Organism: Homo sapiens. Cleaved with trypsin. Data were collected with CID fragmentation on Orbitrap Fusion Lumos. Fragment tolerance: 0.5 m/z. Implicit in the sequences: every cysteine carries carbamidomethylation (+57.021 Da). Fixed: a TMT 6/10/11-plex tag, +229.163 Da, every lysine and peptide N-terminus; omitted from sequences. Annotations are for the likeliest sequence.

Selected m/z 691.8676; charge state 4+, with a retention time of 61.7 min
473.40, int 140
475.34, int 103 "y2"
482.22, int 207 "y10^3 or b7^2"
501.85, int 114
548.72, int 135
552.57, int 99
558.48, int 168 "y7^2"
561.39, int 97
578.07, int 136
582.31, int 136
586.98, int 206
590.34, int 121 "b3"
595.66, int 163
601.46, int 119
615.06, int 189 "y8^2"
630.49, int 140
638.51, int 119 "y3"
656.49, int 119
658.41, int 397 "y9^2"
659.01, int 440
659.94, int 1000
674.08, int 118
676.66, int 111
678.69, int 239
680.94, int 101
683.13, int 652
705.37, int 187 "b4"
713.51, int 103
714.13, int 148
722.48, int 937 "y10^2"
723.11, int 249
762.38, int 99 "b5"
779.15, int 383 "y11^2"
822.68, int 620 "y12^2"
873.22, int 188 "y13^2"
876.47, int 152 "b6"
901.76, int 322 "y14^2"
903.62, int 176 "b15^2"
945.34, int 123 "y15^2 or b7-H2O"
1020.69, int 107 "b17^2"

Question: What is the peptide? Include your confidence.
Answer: SCIDGNSGTSIQSLRPHSYVK (confident)

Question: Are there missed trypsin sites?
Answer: Zero missed sites.

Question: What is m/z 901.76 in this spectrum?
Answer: What appears at m/z 901.76 is y14^2, namely the last 14 residues (GTSIQSLRPHSYVK), charge 2+.

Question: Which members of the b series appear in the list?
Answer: b3, b4, b5, b6, b15 and b17.